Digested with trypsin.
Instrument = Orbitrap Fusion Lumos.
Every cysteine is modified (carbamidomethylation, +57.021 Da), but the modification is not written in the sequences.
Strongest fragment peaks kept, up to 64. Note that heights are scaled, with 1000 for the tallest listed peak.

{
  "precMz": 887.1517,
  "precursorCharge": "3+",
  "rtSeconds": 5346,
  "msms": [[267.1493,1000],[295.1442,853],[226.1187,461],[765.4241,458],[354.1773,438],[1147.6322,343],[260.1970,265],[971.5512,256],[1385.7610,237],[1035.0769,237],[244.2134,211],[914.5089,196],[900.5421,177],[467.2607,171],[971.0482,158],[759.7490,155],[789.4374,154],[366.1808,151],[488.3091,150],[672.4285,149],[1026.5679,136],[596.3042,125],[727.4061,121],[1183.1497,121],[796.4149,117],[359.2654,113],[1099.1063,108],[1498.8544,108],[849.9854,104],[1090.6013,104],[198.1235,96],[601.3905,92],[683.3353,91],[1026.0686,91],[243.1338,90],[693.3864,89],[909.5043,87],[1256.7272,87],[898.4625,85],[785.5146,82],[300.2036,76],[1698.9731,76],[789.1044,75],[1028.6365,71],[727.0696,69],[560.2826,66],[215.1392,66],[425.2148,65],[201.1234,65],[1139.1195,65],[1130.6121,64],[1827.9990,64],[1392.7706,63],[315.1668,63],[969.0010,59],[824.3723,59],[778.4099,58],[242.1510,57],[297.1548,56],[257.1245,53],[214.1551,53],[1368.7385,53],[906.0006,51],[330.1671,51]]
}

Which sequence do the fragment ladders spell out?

The precursor at m/z 887.1517, charge 3+, has a neutral mass of 2658.433 Da.

Start at 19.018 (water plus a proton) and follow the y series from the C-terminus:
y2 260.1970: +241.1792 = a gap that may be K + L/I (this step gives no order)
y3 359.2654: +99.0684 = V
y4 488.3091: +129.0437 = E
y5 601.3905: +113.0814 = L/I
y6 672.4285: +71.0380 = A
y7 785.5146: +113.0861 = L/I
y8 900.5421: +115.0275 = D
y9 1028.6365: +128.0944 = K
y11 1256.7272: +228.0907 = a gap that may be M + P, or N + N (this step gives no order)
y12 1385.7610: +129.0338 = E
y13 1498.8544: +113.0934 = L/I
y15 1698.9731: +200.1187 = a gap that may be L/I + S, or T + V (this step gives no order)
y16 1827.9990: +129.0259 = E
Gap from the last y ion to MH+: 831.44 = a stretch that the mass alone does not identify

Take a proton (1.007) as the start and read the b series from the N-terminus:
b2 295.1442: +294.1369 = a gap consistent with F + F
b3 366.1808: +71.0366 = A

Between the cleavages of b 366.1808 and y 1827.9990, by the precursor mass: 466.27 = a stretch that the mass alone does not identify

Result: <294.1369>A<466.27>E<200.1187>LE<228.0907>KDLALEV<241.1792>, incomplete where a mass is shown. I and L are not distinguished.

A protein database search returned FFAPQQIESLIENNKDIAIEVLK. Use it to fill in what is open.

FF weighs 294.137, for the gap of 294.1369.
PQQI weighs 466.254, for the gap of 466.27.
SL weighs 200.116, for the gap of 200.1187.
NN weighs 228.086, for the gap of 228.0907.
LK weighs 241.179, for the gap of 241.1792.
Total: 2658.427 Da calculated, 2658.433 Da from the precursor.

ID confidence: near certain, 99%
Assigned peaks:
m/z 260.1970: y2
m/z 359.2654: y3
m/z 488.3091: y4
m/z 601.3905: y5
m/z 672.4285: y6
m/z 785.5146: y7
m/z 900.5421: y8
m/z 1028.6365: y9
m/z 1256.7272: y11
m/z 1385.7610: y12
m/z 693.3864: y12++
m/z 1498.8544: y13
m/z 1698.9731: y15
m/z 849.9854: y15++
m/z 1827.9990: y16
m/z 914.5089: y16++
m/z 971.0482: y17++
m/z 1035.0769: y18++
m/z 1099.1063: y19++
m/z 1147.6322: y20++
m/z 765.4241: y20+++
m/z 1183.1497: y21++
m/z 789.1044: y21+++
m/z 295.1442: b2
m/z 366.1808: b3
m/z 1368.7385: y12-NH3
m/z 906.0006: y16-NH3++
m/z 1026.0686: y18-H2O++
m/z 1026.5679: y18-NH3++
m/z 1090.6013: y19-NH3++
m/z 1139.1195: y20-NH3++
m/z 267.1493: a2
m/z 198.1235: int PQ-CO
m/z 201.1234: int SL
m/z 214.1551: int QI-CO
m/z 215.1392: int IE-CO
m/z 226.1187: int PQ
m/z 242.1510: int QI
m/z 243.1338: int IE
m/z 257.1245: int QQ
m/z 297.1548: int APQ
m/z 330.1671: int IES
m/z 354.1773: int PQQ
m/z 425.2148: int APQQ
m/z 467.2607: int PQQI
m/z 596.3042: int PQQIE
m/z 683.3353: int PQQIES
m/z 789.4374: y21+++ isotope
m/z 971.5512: y17++ isotope